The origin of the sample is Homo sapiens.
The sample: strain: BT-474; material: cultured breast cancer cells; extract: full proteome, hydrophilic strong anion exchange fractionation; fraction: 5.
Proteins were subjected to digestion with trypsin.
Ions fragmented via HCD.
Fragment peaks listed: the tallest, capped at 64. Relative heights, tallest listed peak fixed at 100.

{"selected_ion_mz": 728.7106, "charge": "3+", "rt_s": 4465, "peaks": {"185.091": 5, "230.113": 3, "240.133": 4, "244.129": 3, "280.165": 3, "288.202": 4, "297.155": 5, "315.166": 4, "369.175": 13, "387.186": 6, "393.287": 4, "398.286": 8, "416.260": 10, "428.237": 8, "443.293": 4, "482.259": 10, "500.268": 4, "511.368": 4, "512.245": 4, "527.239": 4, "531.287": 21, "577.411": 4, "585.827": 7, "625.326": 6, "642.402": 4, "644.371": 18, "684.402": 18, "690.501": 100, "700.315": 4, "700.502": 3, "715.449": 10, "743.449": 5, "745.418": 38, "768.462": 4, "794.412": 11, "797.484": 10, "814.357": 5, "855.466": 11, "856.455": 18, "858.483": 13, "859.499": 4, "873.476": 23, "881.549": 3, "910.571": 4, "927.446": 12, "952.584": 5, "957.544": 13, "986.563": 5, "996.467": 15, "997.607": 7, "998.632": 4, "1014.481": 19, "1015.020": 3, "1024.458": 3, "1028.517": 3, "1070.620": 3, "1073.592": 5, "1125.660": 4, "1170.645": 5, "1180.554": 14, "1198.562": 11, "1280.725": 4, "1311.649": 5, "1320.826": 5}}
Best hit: (carb)-IFC(cam)VHGGLSPSIQTLDQIR
Probability: 99%
Formula: C95H154N28O29S; Calculated monoisotopic mass: 2183.1157 Da; Explained intensity: 45%; Source protein: Serine/threonine-protein phosphatase 4 catalytic subunit (PPP4C, P60510); Location: 160-178; Species: Homo sapiens; Measured neutral mass: 2183.110 Da
Assigned peaks: 288.202 y2+; 416.260 y3+; 531.287 y4+; 644.371 y5+; 745.418 y6+; 873.476 y7+; 986.563 y8+; 1073.592 y9+; 1170.645 y10+; 585.827 y10++; 700.315 b5+; 814.357 b7+; 927.446 b8+; 1014.481 b9+; 1198.562 b11+; 1311.649 b12+; 855.466 y7-H2O+; 856.455 y7-NH3+; 428.237 y7-H2O++; 996.467 b9-H2O+; 1180.554 b11-H2O+; 185.091 int. SP; 230.113 int. QT; 315.166 int. GGLS